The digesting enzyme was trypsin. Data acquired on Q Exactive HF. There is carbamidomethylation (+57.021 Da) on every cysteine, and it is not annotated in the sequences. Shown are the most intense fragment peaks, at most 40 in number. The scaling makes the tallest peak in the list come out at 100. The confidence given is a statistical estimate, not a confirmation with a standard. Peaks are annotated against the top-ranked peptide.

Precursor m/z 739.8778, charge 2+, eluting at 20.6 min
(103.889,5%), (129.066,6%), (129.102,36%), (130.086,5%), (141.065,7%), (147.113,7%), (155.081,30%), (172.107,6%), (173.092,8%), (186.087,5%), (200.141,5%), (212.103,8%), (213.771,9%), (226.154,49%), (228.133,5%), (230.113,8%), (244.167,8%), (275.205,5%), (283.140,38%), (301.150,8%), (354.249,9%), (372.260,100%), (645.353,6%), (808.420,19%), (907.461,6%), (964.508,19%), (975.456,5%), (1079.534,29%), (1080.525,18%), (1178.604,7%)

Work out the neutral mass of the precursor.
1477.741 Da; that is (m/z − 1.00728) times 2.

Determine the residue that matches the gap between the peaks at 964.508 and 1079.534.
The interval measures 115.026 and matches aspartate (D), residue mass 115.027.

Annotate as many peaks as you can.
129.102 y1-H2O | 130.086 y1-NH3 | 147.113 y1 | 155.081 b2-H2O | 173.092 b2 | 200.141 int. QV-CO | 212.103 int. TQ-H2O | 226.154 int. PK | 228.133 int. QV | 230.113 int. TQ | 275.205 y2 | 283.140 b3-H2O | 301.150 b3 | 354.249 y3-H2O | 372.260 y3 | 645.353 y6 | 808.420 y7 | 964.508 y9 | 1079.534 y10 | 1178.604 y11

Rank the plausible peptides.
{"ATQVDGVYSADPKK": "secure"}

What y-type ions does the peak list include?
y1, y2, y3, y6, y7, y9, y10 and y11.